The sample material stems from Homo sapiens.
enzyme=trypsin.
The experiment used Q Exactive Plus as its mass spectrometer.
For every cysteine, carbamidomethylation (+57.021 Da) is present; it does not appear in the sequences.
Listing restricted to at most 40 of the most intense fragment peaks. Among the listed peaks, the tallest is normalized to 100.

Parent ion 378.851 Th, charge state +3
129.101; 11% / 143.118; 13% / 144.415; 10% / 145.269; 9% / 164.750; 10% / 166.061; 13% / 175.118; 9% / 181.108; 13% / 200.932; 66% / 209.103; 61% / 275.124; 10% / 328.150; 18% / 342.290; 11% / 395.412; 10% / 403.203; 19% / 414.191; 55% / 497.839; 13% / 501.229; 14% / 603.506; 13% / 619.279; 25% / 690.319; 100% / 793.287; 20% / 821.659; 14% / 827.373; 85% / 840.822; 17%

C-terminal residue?
Arginine (R)

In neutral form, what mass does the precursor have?
In daltons, 1133.531, from (m/z − 1.00728) × 3.

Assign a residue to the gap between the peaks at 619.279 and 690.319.
Gap of 71.040 observed, consistent with residue mass 71.037 for alanine (A).

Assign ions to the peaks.
175.118,y1
403.203,y3
619.279,y5
690.319,y6
827.373,y7
414.191,y7++
143.118,a2
181.108,AH-CO internal
209.103,AH internal
275.124,HH internal

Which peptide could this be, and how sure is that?
VAHHASENNR - confident, 99%

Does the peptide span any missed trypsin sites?
Missed sites: 0.

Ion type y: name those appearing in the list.
y1, y3, y5, y6 and y7.